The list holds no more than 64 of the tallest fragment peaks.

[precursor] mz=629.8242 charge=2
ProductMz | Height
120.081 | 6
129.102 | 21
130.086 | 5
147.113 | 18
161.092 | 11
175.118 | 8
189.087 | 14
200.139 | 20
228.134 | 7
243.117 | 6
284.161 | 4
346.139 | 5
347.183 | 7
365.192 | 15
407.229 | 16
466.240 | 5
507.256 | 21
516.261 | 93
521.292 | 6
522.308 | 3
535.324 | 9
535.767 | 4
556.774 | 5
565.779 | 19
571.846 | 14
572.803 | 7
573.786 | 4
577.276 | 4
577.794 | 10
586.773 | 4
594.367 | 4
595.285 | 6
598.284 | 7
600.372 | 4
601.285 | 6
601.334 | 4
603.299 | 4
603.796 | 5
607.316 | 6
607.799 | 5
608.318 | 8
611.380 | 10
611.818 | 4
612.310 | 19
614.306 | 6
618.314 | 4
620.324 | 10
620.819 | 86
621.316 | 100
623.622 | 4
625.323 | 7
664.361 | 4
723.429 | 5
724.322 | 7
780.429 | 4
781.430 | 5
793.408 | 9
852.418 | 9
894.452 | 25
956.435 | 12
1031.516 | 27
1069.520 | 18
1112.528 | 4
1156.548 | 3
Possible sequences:
- NIHTEEKPYK, very high, 99%
Elemental formula: C56H87N15O18
Monoisotopic mass: 1257.6354 Da
Precursor error: -1.2 ppm
Intensity explained: 65%
Observed mass: 1257.634 Da
Residues the ladder does not order: P8-Y9
Assignments: 129.102 = y(1)-H2O | 130.086 = y(1)-NH3 | 147.113 = y(1) | 200.139 = a(2) | 228.134 = b(2) | 347.183 = b(3)-H2O | 365.192 = b(3) | 407.229 = y(3) | 466.240 = b(4) | 507.256 = y(8)-H2O(2+) | 516.261 = y(8)(2+) | 535.324 = y(4) | 556.774 = b(9)(2+) | 572.803 = y(9)(2+) | 577.276 = b(5)-H2O | 595.285 = b(5) | 620.819 = p-H2O(2+) | 621.316 = p-NH3(2+) | 664.361 = y(5) | 724.322 = b(6) | 793.408 = y(6) | 852.418 = b(7) | 894.452 = y(7) | 1031.516 = y(8) | 1112.528 = b(9)

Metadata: Sample details: run type: standard. The peptide ions were fragmented by HCD. No biological sample was used; the peptides were synthesised.